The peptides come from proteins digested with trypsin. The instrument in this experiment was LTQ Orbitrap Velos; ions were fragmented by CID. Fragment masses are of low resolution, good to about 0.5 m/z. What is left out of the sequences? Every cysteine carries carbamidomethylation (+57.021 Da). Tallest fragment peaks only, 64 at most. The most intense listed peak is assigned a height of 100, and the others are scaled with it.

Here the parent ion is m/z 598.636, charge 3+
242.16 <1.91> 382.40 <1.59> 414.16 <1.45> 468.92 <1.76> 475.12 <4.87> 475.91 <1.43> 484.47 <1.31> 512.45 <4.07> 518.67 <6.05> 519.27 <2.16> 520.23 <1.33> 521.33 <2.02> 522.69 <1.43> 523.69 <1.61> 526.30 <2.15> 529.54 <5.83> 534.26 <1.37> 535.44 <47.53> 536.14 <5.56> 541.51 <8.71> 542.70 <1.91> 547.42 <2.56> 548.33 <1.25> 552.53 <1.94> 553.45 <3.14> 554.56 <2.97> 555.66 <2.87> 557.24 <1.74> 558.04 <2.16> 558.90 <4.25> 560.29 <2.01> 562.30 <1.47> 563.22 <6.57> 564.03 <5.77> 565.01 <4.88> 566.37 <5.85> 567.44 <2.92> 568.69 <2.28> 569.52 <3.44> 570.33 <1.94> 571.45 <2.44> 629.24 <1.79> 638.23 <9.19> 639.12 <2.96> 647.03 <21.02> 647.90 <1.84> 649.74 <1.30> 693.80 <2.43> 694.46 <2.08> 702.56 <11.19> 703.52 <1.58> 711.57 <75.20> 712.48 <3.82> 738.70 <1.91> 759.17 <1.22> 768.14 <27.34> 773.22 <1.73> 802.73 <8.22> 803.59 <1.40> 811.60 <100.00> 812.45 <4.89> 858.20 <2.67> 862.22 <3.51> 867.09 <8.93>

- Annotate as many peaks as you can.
  811.60 → y15²⁺
711.57 → y13²⁺
535.44 → y15-H2O³⁺
768.14 → y14²⁺
647.03 → y12²⁺
702.56 → y13-H2O²⁺
638.23 → y12-H2O²⁺ or y12-NH3²⁺
541.51 → y15³⁺
802.73 → y15-H2O²⁺ or y15-NH3²⁺
521.33 → y5

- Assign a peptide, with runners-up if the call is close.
  1) ATSIEQQSSVNKGESTK (99%)

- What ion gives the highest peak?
  Peak at m/z 811.60, assigned y15²⁺: the last 15 residues (SIEQQSSVNKGESTK), charge 2+.